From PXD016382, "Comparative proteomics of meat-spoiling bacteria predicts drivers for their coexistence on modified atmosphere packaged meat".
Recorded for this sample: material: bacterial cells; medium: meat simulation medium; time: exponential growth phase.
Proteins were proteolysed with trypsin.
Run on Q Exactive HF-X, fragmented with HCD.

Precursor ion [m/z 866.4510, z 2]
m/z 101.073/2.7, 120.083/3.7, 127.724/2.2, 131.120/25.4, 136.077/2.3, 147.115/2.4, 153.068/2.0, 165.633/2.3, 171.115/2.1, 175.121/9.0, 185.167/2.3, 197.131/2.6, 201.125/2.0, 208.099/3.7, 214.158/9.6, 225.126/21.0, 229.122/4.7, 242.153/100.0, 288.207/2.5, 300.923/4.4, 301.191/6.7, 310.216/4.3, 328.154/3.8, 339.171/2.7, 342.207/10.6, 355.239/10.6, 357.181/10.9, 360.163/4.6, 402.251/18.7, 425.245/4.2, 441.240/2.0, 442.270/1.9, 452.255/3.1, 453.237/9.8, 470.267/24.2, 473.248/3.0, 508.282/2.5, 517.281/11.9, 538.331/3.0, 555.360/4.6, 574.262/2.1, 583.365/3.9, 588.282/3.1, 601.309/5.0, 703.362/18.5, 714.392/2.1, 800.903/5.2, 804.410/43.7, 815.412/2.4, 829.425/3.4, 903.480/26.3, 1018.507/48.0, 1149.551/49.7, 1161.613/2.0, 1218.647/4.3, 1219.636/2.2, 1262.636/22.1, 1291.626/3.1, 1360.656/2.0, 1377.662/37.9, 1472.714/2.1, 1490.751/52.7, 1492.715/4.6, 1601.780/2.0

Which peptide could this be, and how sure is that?
IQLDLMDVTWDNLR
How sure: almost certain
Lower-ranked matches: nothing close

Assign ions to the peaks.
101.07 -> imm Q, 175.12 -> y1, 201.13 -> VT internal, 214.16 -> a2, 225.13 -> b2-NH3, 229.12 -> LD internal, 242.15 -> b2, 288.21 -> y2, 342.21 -> LDL internal, 355.24 -> b3, 357.18 -> QLD internal, 360.16 -> DLM internal, 402.25 -> y3, 442.27 -> a4, 452.26 -> b4-H2O, 453.24 -> b4-NH3, 470.27 -> b4, 473.25 -> LDLM internal, 517.28 -> y4, 703.36 -> y5, 714.39 -> b6, 800.90 -> y13-H2O²⁺, 804.41 -> y6, 829.43 -> b7, 903.48 -> y7, 1018.51 -> y8, 1149.55 -> y9, 1262.64 -> y10, 1377.66 -> y11, 1490.75 -> y12, 1601.78 -> y13-NH3

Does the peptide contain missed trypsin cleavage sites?
Count: 0.

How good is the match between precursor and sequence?
The m/z should be 866.4404 in theory, so the error is +12.3 ppm.